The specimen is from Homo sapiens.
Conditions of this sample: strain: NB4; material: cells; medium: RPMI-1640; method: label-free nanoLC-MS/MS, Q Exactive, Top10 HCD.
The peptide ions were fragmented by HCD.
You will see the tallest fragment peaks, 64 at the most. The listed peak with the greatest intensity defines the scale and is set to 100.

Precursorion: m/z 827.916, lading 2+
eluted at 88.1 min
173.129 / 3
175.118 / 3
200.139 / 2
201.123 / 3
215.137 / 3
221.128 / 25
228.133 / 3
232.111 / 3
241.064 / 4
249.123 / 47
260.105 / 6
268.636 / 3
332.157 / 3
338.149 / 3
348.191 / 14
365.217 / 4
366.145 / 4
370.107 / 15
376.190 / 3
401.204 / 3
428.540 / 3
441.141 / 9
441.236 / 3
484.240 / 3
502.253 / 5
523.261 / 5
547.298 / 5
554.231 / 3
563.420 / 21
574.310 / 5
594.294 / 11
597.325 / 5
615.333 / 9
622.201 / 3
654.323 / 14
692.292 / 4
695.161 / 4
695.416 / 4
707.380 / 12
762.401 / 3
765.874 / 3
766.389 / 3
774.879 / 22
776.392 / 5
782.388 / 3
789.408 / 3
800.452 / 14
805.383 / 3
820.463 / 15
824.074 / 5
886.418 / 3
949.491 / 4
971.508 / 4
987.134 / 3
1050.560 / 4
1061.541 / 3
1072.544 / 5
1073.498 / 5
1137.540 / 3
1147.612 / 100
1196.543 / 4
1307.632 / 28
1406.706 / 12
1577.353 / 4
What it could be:
1) TFVC(+57.02)PTEIIAFSNR: very strong, 99%
Elemental formula: C74H115N19O22S; Explained intensity: 58%; Backbone bonds with an ion: 10 of 13; From protein: Peroxiredoxin-2 (PRDX2, P32119); Residues: 48-61; Observed mass: 1653.817 Da; Stretches of unproven order: T1-F2, T6-E7, S12-N13
Assignments:
- 175.118: y1
- 221.128: a2
- 232.111: VC(+57.02)-CO internal
- 249.123: b2
- 260.105: VC(+57.02) internal
- 348.191: b3
- 376.190: y3
- 441.236: PTEI internal
- 523.261: y4
- 574.310: y10++
- 594.294: y5
- 654.323: y11++
- 707.380: y6
- 820.463: y7
- 1050.560: y9
- 1061.541: b9
- 1147.612: y10
- 1307.632: y11
- 1406.706: y12